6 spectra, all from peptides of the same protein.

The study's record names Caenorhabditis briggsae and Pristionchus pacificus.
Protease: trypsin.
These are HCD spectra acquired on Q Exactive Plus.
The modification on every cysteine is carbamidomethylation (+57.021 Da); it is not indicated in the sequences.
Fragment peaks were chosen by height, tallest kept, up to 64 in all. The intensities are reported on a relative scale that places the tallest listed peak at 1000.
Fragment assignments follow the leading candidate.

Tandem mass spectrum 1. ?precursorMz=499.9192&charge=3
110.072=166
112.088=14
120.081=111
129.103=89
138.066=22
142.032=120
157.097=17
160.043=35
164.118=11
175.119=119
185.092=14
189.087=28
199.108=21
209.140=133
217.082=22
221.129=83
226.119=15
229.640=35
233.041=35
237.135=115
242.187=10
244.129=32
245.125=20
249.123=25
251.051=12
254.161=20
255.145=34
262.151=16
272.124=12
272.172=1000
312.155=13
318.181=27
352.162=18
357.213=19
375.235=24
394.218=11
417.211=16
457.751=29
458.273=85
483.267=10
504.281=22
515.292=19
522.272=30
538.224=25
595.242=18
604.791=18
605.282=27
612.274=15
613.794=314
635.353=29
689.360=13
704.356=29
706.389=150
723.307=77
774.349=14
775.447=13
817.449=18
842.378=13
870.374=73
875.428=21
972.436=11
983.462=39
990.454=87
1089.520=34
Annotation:
175.119 y1
272.172 y2
515.292 y4
775.447 y6
237.135 b2
352.162 b3
538.224 b5
595.242 b6
723.307 b7
870.374 b8
983.462 b9
613.794 b11++
254.161 y2-H2O
255.145 y2-NH3
604.791 b11-H2O++
605.282 b11-NH3++
209.140 a2
842.378 a8
242.187 int(IK)
244.129 int(KD)
272.124 int(VDG)
357.213 int(IKD)
504.281 int(FIKD)
110.072 Imm-H
112.088 Imm-R-NH3
120.081 Imm-F
Top hit: HVDGEGQFIKDPR [0.99]

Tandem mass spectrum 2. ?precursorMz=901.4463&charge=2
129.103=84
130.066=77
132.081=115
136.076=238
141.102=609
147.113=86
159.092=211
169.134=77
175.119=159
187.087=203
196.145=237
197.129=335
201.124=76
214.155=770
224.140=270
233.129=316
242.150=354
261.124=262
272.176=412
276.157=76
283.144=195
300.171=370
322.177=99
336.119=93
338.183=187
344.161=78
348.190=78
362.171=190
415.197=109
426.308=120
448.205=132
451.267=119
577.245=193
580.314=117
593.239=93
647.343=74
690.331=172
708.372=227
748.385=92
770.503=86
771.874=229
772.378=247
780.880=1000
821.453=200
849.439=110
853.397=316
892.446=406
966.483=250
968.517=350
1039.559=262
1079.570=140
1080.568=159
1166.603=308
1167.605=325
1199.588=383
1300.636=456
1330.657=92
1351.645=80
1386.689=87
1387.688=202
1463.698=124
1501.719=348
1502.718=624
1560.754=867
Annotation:
175.119 y1
338.183 y2
451.267 y3
580.314 y4
708.372 y5
821.453 y6
968.517 y7
1039.559 y8
1199.588 y9
1300.636 y10
1463.698 y11
1560.754 y12
780.880 y12++
242.150 b2
1351.645 b11
771.874 y12-H2O++
224.140 b2-H2O
322.177 b3-NH3
214.155 a2
892.446 precursor-H2O++
233.129 int(PY-CO)
261.124 int(PY)
344.161 int(PYT-H2O)
362.171 int(PYT)
593.239 int(PYTCA)
136.076 Imm-Y
772.378 y12-H2O++ 13C
Top hit: QLPYTCAFLQEIYR [0.90]

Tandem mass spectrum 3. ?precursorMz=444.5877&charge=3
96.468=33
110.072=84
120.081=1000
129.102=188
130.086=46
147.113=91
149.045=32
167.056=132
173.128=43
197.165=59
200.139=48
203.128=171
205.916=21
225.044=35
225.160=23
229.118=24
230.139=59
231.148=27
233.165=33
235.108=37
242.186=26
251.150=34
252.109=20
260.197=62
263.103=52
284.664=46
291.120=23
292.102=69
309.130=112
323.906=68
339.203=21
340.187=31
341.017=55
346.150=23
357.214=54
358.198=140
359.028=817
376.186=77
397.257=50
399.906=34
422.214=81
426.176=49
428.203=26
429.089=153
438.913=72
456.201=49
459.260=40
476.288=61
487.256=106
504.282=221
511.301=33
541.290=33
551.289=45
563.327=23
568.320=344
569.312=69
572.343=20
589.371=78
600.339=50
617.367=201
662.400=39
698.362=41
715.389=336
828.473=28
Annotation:
147.113 y1
260.197 y2
397.257 y3
511.301 y4
568.320 y5
284.664 y5++
715.389 y6
358.198 y6++
828.473 y7
242.186 b2
357.214 b3
504.282 b4
617.367 b5
129.102 y1-H2O
130.086 y1-NH3
551.289 y5-NH3
698.362 y6-NH3
225.160 b2-NH3
339.203 b3-H2O
340.187 b3-NH3
487.256 b4-NH3
600.339 b5-NH3
476.288 a4
589.371 a5
438.913 precursor-NH3+++
229.118 int(LD)
235.108 int(DF-CO)
251.150 int(HI)
252.109 int(NH)
263.103 int(DF)
309.130 int(GNH)
376.186 int(LDF)
422.214 int(GNHI)
456.201 int(FGNH)
110.072 Imm-H
120.081 Imm-F
Top hit: KLDFLFGNHIK [0.99]

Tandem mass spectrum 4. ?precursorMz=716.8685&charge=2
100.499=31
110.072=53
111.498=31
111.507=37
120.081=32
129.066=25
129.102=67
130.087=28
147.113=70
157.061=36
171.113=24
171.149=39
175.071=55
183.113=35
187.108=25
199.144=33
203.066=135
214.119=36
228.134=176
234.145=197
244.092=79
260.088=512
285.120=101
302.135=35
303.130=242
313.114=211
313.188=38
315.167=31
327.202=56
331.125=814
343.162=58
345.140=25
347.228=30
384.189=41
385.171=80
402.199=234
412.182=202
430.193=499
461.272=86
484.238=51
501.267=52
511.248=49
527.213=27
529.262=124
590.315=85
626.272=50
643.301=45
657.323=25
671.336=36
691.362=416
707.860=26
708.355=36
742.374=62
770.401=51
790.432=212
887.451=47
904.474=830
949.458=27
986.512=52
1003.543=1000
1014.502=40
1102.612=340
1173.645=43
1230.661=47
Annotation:
147.113 y1
234.145 y2
347.228 y3
461.272 y4
590.315 y5
691.362 y6
790.432 y7
904.474 y8
1003.543 y9
1102.612 y10
1173.645 y11
1230.661 y12
203.066 b2
260.088 b3
331.125 b4
430.193 b5
529.262 b6
643.301 b7
742.374 b8
129.102 y1-H2O
130.087 y1-NH3
887.451 y8-NH3
986.512 y9-NH3
313.114 b4-H2O
412.182 b5-H2O
511.248 b6-H2O
626.272 b7-NH3
175.071 a2
303.130 a4
402.199 a5
501.267 a6
707.860 precursor-H2O++
708.355 precursor-NH3++
129.066 int(GA)
171.113 int(AV)
171.149 int(VV-CO)
199.144 int(VV)
214.119 int(VN)
228.134 int(NI)
244.092 int(EN)
313.188 int(VVN)
315.167 int(NVT)
327.202 int(GAVV)
343.162 int(DGAV)
345.140 int(TEN)
Top hit: SDGAVVNVTENISK [0.99]

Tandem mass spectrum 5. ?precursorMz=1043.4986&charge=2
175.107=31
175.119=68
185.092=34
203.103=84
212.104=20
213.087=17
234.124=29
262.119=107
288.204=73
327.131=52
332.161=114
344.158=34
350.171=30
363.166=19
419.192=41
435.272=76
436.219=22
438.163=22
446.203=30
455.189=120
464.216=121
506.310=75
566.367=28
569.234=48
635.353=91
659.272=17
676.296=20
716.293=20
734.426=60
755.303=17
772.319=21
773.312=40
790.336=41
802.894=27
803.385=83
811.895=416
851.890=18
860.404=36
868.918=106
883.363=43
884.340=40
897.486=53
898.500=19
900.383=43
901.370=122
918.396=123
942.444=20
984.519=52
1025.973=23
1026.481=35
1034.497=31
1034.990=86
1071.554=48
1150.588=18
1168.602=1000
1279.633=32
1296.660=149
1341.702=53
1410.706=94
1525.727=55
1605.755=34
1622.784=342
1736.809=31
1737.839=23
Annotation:
175.119 y1
288.204 y2
435.272 y3
506.310 y4
635.353 y5
734.426 y6
897.486 y7
984.519 y8
1071.554 y9
1168.602 y10
1296.660 y11
1410.706 y12
1525.727 y13
1622.784 y14
811.895 y14++
868.918 y15++
942.444 y16++
203.103 b2
350.171 b3
464.216 b4
676.296 b6
790.336 b7
918.396 b8
1150.588 y10-H2O
1279.633 y11-NH3
1605.755 y14-NH3
802.894 y14-H2O++
803.385 y14-NH3++
860.404 y15-NH3++
185.092 b2-H2O
332.161 b3-H2O
446.203 b4-H2O
659.272 b6-NH3
773.312 b7-NH3
900.383 b8-H2O
901.370 b8-NH3
175.107 a2
436.219 a4
1034.497 precursor-H2O++
1034.990 precursor-NH3++
212.104 int(NP)
213.087 int(PD)
234.124 int(FN-CO)
262.119 int(FN)
327.131 int(NPD)
363.166 int(TFN)
455.189 int(PDNQ)
Top hit: TTFNPDNQPSSYVEAFLR [0.99]

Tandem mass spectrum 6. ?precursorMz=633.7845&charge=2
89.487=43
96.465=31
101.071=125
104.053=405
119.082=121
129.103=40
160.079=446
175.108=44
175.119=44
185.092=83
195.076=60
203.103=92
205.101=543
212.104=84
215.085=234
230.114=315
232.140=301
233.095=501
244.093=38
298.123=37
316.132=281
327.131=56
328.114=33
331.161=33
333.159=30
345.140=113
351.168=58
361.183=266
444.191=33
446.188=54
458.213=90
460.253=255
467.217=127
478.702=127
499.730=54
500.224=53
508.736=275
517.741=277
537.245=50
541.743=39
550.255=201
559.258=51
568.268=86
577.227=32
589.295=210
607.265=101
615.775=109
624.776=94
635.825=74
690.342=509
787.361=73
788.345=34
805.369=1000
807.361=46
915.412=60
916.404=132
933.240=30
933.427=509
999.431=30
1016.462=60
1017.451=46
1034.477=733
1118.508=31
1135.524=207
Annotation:
175.119 y1
232.140 y2
361.183 y3
460.253 y4
589.295 y5
690.342 y6
805.369 y7
933.427 y8
467.217 y8++
1034.477 y9
517.741 y9++
1135.524 y10
568.268 y10++
233.095 b2
577.227 b5
787.361 y7-H2O
788.345 y7-NH3
915.412 y8-H2O
916.404 y8-NH3
458.213 y8-H2O++
1016.462 y9-H2O
1017.451 y9-NH3
508.736 y9-H2O++
559.258 y10-H2O++
215.085 b2-H2O
316.132 b3-H2O
444.191 b4-H2O
205.101 a2
624.776 precursor-H2O++
175.108 int(TT-CO)
185.092 int(TT-H2O)
203.103 int(TT)
212.104 int(TQ-H2O)
230.114 int(TQ)
244.093 int(QD)
327.131 int(TQD-H2O)
331.161 int(TTQ)
345.140 int(TQD)
446.188 int(TTQD)
101.071 Imm-Q
104.053 Imm-M
Top hit: MTTQDTEVEGR [0.99]

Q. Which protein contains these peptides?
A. Cytochrome P450 (WBGene00115644, A0A2A6BLK1, Pristionchus pacificus).

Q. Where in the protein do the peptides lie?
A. SDGAVVNVTENISK (371-384), KLDFLFGNHIK (436-446), TTFNPDNQPSSYVEAFLR (468-485), QLPYTCAFLQEIYR (561-574), MTTQDTEVEGR (586-596), HVDGEGQFIKDPR (629-641).

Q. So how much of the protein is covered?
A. A total of 81 of 706 residues (11%).